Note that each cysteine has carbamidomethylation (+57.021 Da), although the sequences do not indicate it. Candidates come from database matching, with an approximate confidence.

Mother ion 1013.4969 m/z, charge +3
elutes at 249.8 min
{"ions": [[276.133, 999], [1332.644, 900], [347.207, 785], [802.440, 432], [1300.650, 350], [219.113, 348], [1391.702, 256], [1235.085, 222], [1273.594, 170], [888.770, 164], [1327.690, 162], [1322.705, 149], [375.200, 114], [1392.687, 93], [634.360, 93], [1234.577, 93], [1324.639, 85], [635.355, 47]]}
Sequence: FAGVPVFNGLTDEYHPTQMIADVLTM[Oxidation]R
Conf.: uncertain, 50%
Runners-up: FAGVPVFNGLTDEYHPTQM[Oxidation]IADVLTMR (outside chance, 10%); anything else (uncertain, 40%)
These differ only in where the modification sits.
Interpreted peaks for the leading candidate: 219.113: b2, 276.133: b3, 347.207: a4, 375.200: b4, 635.355: y5, 1234.577: y21++, 1235.085: y21++ iso1, 1300.650: y23-CH4SO++, 1332.644: y23++, 1391.702: y12

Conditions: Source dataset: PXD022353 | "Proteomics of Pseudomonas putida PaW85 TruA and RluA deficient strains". This sample is of Pseudomonas putida KT2440 origin. Experimental condition: strain: PaW85 (KT2440 isogenic); material: whole cells; genotype: truA deletion; medium: M9 glucose + casamino acids; time: mid-log phase. Proteolysis: trypsin. These spectra were measured on LTQ Orbitrap XL.